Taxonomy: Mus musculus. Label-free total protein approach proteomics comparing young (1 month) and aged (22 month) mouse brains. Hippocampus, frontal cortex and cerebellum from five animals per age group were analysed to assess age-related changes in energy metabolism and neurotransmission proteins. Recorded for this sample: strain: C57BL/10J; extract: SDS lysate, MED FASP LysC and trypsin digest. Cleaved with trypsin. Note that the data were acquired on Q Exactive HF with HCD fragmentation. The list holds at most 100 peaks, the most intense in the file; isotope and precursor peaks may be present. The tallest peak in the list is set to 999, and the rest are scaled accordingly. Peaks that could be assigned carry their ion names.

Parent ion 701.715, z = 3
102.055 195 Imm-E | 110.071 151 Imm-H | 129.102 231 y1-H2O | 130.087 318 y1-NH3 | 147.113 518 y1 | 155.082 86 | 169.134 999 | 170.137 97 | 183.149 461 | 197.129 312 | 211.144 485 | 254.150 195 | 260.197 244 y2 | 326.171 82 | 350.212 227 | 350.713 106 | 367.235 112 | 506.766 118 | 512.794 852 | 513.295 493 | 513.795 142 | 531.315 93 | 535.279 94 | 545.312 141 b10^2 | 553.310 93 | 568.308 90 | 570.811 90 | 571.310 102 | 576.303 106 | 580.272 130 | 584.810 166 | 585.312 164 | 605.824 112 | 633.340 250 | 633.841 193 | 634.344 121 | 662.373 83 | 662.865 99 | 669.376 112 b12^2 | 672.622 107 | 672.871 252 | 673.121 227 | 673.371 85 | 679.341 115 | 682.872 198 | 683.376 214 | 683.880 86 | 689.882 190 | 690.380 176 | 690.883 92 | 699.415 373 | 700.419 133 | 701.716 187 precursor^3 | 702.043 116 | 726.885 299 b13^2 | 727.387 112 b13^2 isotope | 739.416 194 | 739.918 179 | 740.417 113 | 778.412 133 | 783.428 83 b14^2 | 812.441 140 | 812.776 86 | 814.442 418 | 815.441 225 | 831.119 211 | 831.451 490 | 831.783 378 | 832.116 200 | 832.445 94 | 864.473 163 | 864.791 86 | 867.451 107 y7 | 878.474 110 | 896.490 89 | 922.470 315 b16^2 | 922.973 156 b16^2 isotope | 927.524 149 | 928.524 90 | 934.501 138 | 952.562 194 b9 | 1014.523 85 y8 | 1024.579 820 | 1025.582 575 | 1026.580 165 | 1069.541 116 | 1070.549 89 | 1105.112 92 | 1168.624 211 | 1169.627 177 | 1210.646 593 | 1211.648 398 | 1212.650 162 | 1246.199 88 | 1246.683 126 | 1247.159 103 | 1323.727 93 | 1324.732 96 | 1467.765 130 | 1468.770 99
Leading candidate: AGLLQRALEHFTDLYDIK 0.90
Modifications: none; Theoretical neutral mass: 2102.1160 Da; Bonds covered: 8 of 17; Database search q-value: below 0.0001; Measured neutral mass: 2102.123 Da
Further peaks fit a co-eluting peptide: IPVGPETLGRIMNVIGEPIDERGPIK (4+, m/z 700.89): 211.144 [b2] | 367.235 [b4] | 699.415 [y6] | 814.442 [y7] | 927.524 [y8] | 1024.579 [y9] | 1210.646 [y11] | 1323.727 [y12]